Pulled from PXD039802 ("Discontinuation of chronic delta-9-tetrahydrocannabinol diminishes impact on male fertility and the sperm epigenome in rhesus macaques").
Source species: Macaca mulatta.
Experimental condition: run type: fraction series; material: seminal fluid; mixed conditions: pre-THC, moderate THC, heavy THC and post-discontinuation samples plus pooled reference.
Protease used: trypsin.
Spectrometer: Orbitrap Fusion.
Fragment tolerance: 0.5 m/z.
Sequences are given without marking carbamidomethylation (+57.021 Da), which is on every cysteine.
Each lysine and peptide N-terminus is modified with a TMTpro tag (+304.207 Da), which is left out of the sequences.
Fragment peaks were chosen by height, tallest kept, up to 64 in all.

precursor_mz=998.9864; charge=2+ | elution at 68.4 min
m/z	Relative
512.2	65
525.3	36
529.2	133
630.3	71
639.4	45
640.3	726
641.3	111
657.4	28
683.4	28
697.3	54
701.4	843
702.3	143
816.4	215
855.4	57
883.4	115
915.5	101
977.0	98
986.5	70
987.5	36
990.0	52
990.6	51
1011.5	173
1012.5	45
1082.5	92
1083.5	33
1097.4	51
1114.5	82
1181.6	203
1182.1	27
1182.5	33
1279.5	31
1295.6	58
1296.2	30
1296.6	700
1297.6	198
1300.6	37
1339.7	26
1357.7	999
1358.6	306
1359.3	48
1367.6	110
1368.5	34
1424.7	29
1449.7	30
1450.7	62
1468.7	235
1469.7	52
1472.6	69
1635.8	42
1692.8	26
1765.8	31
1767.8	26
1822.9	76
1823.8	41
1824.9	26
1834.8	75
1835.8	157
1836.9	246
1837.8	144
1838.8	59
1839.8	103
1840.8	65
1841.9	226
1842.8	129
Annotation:
  529.2 y4
  630.3 y5
  701.4 y6
  816.4 y7
  915.5 y8
  986.5 y9
  1114.5 y10
  1300.6 y11
  1357.7 y12
  1472.6 y13
  1635.8 y14
  525.3 b2
  640.3 b3
  697.3 b4
  883.4 b5
  1011.5 b6
  1082.5 b7
  1181.6 b8
  1296.6 b9
  1367.6 b10
  1468.7 b11
  1822.9 b14
  512.2 y4-NH3
  683.4 y6-H2O
  1097.4 y10-NH3
  1279.5 b9-NH3
  1450.7 b11-H2O
  855.4 a5
  990.0 precursor-H2O^2
  641.3 b3 iso1
  702.3 y6 iso1
  987.5 y9 iso1
  1012.5 b6 iso1
  1083.5 b7 iso1
  1297.6 b9 iso1
  1358.6 y12 iso1
  1368.5 b10 iso1
  1469.7 b11 iso1
  1823.8 b14 iso1
Sequence: GYDGWQAVDATPQER
ID confidence: secure, 99%
Next best: nothing close
Modified residues: only the fixed ones
Error: -1.4 ppm
Cleavages seen: 12 of 14
Residues the ladder does not order: P12-E14